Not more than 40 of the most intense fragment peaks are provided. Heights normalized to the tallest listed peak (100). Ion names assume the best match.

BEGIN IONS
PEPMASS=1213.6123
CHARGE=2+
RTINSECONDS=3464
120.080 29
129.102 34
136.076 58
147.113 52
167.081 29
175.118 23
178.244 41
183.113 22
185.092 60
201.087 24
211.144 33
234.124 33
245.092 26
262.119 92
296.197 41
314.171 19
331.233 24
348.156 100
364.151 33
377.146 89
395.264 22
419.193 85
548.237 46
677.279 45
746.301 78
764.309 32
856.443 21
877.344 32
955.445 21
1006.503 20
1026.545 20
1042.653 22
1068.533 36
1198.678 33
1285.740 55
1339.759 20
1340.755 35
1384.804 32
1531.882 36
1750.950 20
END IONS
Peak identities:
* 120.080 = immonium F
* 129.102 = y1-18
* 136.076 = immonium Y
* 147.113 = y1
* 167.081 = b2-18
* 185.092 = b2
* 201.087 = int AE
* 331.233 = y3
* 348.156 = b3
* 364.151 = int YAE
* 419.193 = b4
* 548.237 = b5
* 677.279 = b6
* 746.301 = b7-18
* 764.309 = b7
* 877.344 = b8-18
* 1042.653 = y9
* 1285.740 = y12
* 1384.804 = y13
* 1531.882 = y14
ID: [Acetyl]-AAYAEESMFVGADKLEELVALK, 90%
Modified residues: acetylation on the N-terminus
Theoretical neutral mass: 2425.2087 Da
Error: +0.6 ppm
Bond coverage: 12 of 21
Measured neutral mass: 2425.210 Da

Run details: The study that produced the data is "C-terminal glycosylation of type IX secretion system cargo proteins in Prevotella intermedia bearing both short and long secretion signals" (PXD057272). Sample organism: Prevotella intermedia ATCC 25611 = DSM 20706. Conditions of this sample: strain: ATCC 25611; medium: brain-heart infusion and tryptic soy broth with hemin, vitamin K and cysteine; time: 24 h growth. enzyme=trypsin. Acquisition instrument: Orbitrap Fusion Lumos.